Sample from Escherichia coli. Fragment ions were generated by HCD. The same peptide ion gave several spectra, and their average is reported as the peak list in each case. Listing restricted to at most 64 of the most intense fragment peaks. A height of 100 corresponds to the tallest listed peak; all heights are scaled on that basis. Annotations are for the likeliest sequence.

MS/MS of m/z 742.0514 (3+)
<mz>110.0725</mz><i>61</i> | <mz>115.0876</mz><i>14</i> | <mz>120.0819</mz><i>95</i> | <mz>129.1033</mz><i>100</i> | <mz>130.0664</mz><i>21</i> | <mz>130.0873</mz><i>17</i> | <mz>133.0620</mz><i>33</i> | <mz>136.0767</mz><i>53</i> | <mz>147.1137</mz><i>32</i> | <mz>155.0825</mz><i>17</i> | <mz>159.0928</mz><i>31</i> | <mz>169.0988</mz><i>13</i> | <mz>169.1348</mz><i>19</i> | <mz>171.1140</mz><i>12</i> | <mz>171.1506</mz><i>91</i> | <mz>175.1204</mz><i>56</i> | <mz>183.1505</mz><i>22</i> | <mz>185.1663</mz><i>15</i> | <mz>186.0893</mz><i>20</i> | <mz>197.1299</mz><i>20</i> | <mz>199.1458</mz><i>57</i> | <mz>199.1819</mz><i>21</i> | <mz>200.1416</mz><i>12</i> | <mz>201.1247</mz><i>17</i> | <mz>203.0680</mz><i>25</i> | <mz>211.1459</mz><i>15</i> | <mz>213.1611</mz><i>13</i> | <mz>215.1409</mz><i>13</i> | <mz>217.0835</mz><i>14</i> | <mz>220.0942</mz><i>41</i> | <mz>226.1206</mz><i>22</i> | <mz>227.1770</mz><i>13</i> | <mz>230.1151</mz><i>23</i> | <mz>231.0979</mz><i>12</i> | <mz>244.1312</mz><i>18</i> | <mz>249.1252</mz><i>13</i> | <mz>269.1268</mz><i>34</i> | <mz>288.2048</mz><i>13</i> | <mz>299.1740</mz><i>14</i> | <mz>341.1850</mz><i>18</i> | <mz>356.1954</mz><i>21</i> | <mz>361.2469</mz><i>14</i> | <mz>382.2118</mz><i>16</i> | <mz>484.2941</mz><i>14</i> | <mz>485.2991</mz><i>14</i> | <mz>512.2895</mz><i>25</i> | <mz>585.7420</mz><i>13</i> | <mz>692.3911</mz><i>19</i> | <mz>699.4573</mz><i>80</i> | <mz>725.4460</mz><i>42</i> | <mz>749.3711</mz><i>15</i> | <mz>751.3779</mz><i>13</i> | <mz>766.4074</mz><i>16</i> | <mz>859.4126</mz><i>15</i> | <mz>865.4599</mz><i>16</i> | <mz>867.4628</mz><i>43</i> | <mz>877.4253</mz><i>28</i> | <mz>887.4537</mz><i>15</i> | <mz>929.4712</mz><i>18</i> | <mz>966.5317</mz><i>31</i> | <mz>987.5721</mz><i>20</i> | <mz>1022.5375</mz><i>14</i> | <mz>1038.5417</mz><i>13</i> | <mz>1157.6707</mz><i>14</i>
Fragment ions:
120.0819  imm(F)
129.1033  y1-H2O
130.0873  y1-NH3
136.0767  imm(Y)
147.1137  y1
159.0928  imm(W)
269.1268  int. PGN
361.2469  y3
382.2118  int. PGNI
749.3711  b6
766.4074  y7
859.4126  b7-H2O
867.4628  y8
877.4253  b7
966.5317  y9
Proposed sequence: FGEKWTQPGNIVTNGAYTLK - 90%
Molecular formula: C102H154N26O30; Monoisotopic mass: 2223.1324 Da; Explained intensity: 32%; Bonds covered: 7 of 19